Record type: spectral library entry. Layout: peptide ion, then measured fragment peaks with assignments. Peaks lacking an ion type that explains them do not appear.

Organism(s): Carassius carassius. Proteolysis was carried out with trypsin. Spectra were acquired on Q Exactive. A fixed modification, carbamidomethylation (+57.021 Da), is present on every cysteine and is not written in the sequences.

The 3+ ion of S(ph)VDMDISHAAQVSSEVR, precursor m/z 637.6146
577.2968: 1.000 <y5>; 875.4584: 0.795 <y8>; 676.3602: 0.633 <y6>; 284.1243: 0.531 <b3-H3PO4>; 699.8558: 0.370 <y13++>; 765.3703: 0.333 <y14++>
946.4891: 0.295 <y9>; 542.2838: 0.284 <y10++>; 274.1868: 0.238 <y2>; 804.4200: 0.234 <y7>; 868.8671: 0.226 <b16++>; 175.1189: 0.211 <y1>
585.7966: 0.201 <y11++>; 490.2623: 0.180 <y4>; 382.0988: 0.137 <b3>; 169.0975: 0.077 <b2-H3PO4>; 367.1752: 0.050 <internal SHAA>
Chance of being right: 99%

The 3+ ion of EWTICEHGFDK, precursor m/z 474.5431
892.3600: 1.000 <y7>; 187.1441: 0.241 <internal TI-CO>; 1005.4475: 0.218 <y8>; 1106.4930: 0.198 <y9>; 603.2914: 0.143 <y5>; 466.2329: 0.125 <y4>
875.3461: 0.114 <y7-NH3>; 732.3330: 0.099 <y6>; 298.1178: 0.083 <b2-H2O>; 288.1342: 0.051 <a2>; 457.1825: 0.043 <internal HGFD>; 159.0914: 0.043 <imm(W)>
215.1390: 0.037 <internal TI>; 262.1402: 0.036 <y2>; 225.1013: 0.034 <y4-NH3++>; 874.3431: 0.029 <y7-H2O>; 714.3176: 0.020 <y6-H2O>; 585.2756: 0.020 <y5-H2O>
399.1668: 0.014 <b3-H2O>; 427.1372: 0.014 <internal CEH>; 274.1216: 0.011 <internal IC>
Chance of being right: 99%

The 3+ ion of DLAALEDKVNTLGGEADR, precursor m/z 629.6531
604.2674: 1.000 <y6>; 201.1232: 0.641 <a2>; 1658.8226: 0.479 <y16>; 1516.7620: 0.407 <y14>; 229.1180: 0.404 <b2>; 1587.7955: 0.344 <y15>
932.4387: 0.338 <y9>; 300.1553: 0.300 <b3>; 1031.5077: 0.256 <y10>; 717.3568: 0.248 <y7>; 371.1923: 0.211 <b4>; 175.1186: 0.168 <y1>
1274.6250: 0.113 <y12>; 693.8351: 0.110 <y13-NH3++>; 547.2470: 0.098 <y5>; 818.3964: 0.072 <y8>; 914.4296: 0.066 <y9-H2O>; 702.3446: 0.059 <y13++>
955.5021: 0.058 <b9>; 1170.5999: 0.055 <b11>; 244.1280: 0.044 <internal DK>; 693.3335: 0.037 <y13-H2O++>; 361.1819: 0.034 <y3>; 256.1652: 0.023 <internal LAA>
358.1620: 0.022 <internal LED>; 185.1272: 0.022 <internal LA>
Chance of being right: 99%